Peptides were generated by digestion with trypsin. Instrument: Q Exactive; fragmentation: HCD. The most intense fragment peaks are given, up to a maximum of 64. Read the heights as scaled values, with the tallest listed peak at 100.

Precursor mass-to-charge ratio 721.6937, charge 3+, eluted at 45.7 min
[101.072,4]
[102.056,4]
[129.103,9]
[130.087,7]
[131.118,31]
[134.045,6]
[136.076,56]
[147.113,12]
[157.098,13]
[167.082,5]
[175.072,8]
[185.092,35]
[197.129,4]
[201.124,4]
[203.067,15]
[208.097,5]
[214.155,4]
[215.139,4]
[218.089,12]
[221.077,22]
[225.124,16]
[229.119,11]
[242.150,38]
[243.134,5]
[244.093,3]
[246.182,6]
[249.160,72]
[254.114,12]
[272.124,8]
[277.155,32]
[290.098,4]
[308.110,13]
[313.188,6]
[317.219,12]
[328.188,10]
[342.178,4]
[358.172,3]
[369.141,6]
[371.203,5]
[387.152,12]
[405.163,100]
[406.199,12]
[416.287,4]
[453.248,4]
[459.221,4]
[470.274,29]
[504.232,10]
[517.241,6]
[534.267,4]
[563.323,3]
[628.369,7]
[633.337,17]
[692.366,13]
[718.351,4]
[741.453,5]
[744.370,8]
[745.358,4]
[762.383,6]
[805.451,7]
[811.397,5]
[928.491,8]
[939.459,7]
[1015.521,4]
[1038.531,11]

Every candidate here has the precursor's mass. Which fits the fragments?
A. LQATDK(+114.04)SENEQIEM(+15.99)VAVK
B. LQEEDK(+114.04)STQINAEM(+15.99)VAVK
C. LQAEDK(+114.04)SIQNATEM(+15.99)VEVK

A, LQATDK(+114.04)SENEQIEM(+15.99)VAVK. Tally of matched b and y ions: 9 for A, 7 for B and 4 for C.

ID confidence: 0.99
Peaks accounted for: [(101.07, "imm(Q)"), (102.06, "imm(E)"), (129.10, "y1-H2O"), (130.09, "y1-NH3"), (147.11, "y1"), (214.16, "a2"), (225.12, "b2-NH3"), (242.15, "b2"), (246.18, "y2"), (313.19, "b3"), (317.22, "y3"), (416.29, "y4"), (563.32, "y5"), (628.37, "y6-CH4SO"), (692.37, "y6"), (741.45, "y7-CH4SO"), (805.45, "y7")]